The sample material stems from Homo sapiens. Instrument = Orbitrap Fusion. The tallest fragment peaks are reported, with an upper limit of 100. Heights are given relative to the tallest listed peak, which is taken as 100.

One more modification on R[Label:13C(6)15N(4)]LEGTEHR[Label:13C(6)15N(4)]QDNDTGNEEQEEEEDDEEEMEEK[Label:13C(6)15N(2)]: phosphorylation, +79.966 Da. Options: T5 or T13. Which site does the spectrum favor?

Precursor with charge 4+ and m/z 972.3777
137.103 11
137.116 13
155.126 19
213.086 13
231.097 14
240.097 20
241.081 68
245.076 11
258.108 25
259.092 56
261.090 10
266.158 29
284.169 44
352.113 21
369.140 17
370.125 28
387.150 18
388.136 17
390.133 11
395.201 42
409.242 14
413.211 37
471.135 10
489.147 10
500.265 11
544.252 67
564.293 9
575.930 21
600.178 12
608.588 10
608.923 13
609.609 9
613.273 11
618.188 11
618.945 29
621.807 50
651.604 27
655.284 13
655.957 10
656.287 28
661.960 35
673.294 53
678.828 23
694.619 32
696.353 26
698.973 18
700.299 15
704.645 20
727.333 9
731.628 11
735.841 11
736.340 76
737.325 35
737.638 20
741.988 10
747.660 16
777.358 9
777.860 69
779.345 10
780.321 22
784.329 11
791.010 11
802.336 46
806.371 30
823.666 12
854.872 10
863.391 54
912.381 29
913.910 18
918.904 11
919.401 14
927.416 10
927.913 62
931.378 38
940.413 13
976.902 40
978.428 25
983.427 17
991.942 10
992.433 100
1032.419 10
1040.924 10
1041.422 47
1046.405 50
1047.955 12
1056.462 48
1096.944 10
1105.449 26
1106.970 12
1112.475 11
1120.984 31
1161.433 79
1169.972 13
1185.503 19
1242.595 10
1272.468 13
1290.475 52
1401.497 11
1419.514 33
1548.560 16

The modification resides on T13; written in full, R[Label:13C(6)15N(4)]LEGTEHR[Label:13C(6)15N(4)]QDNDT[Phospho]GNEEQEEEEDDEEEMEEK[Label:13C(6)15N(2)]. Evidence: b10++ at 621.807, b6 at 696.353 and b12++ at 736.340. Fits T13. Does not fit T5.

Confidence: 99%
Identified fragments:
y1-H2O	137.116
y1	155.126
int(TE-H2O)	213.086
int(TE)	231.097
int(EQ-H2O)	240.097
int(EE-H2O)	241.081
int(ED)	245.076
int(EQ)	258.108
int(EE)	259.092
int(EM)	261.090
y2-H2O	266.158
y2	284.169
int(EEQ-H2O)	369.140
int(EEE-H2O)	370.125
int(EEQ)	387.150
int(EEE)	388.136
int(EEM)	390.133
y3-H2O	395.201
b3	409.242
y3	413.211
int(EEDD)	489.147
b8++	500.265
y4	544.252
b9++	564.293
b15+++	608.588
b15+++ isotope	608.923
b10++	621.807
b16+++	651.604
y5-H2O	655.284
y5	673.294
b11++	678.828
b17+++	694.619
b6	696.353
b12-H2O++	727.333
b12++	736.340
b13-H3PO4++	777.860
b19+++	780.321
y6-H2O	784.329
y6	802.336
b14-H3PO4++	806.371
b15-H3PO4++	863.391
b15++	912.381
b16-H3PO4++	927.913
y7	931.378
b16++	976.902
b17-H3PO4++	992.433
b17-H2O++	1032.419
b17++	1041.422
y8	1046.405
b18-H3PO4++	1056.462
b18-NH3++	1096.944
b18++	1105.449
b19-H3PO4++	1120.984
y9	1161.433
b19++	1169.972
b20-H3PO4++	1185.503
b10	1242.595
y10-H2O	1272.468
y10	1290.475
y11-H2O	1401.497
y11	1419.514
y12	1548.560